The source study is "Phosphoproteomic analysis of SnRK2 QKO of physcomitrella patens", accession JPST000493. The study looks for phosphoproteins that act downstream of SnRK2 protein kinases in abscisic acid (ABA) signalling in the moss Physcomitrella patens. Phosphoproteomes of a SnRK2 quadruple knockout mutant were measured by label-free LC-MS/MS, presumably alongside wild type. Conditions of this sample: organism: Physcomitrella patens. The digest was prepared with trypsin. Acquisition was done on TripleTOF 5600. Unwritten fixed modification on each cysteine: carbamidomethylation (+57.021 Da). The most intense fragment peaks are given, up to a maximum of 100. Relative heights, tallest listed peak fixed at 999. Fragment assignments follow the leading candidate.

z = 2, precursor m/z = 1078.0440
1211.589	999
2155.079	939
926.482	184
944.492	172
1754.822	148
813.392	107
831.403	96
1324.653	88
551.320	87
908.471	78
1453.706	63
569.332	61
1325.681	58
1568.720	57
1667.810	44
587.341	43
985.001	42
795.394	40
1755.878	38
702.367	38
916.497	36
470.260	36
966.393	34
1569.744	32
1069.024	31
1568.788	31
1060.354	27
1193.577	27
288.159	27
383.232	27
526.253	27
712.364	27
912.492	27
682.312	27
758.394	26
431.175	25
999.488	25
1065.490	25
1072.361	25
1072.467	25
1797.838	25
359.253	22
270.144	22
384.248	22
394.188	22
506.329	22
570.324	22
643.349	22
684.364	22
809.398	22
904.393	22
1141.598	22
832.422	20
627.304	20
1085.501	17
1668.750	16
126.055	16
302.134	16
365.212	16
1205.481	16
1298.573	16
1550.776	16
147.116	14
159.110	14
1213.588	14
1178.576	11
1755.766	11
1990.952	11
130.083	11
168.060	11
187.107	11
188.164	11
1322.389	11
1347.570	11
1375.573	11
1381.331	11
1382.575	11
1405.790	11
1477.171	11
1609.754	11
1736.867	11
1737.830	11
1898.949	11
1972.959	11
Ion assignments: 159.110 is a2, 187.107 is b2, 270.144 is b3-18, 288.159 is b3, 302.134 is internal-SVD, 383.232 is b4-18, 431.175 is internal-SVDE, 470.260 is b5-18, 506.329 is y4, 569.332 is b6-18, 587.341 is b6, 684.364 is b7-18, 702.367 is b7, 813.392 is b8-18, 831.403 is b8, 912.492 is y7, 916.497 is a9, 926.482 is b9-18, 944.492 is b9, 985.001 is y17^2, 1069.024 is precursor-18^2, 1193.577 is y10-18, 1211.589 is y10, 1324.653 is y11, 1453.706 is y12, 1568.720 is y13, 1667.810 is y14, 1736.867 is y15-18, 1737.830 is y15-17, 1754.822 is y15, 1990.952 is b18-18, 2155.079 is precursor
Sequence: SVTISVDEIPDSYNEFLVK [99%]
Mods: none
Monoisotopic mass: 2154.0732 Da
Error: +0.1 ppm
Intensity explained: 75%
Observed mass: 2154.073 Da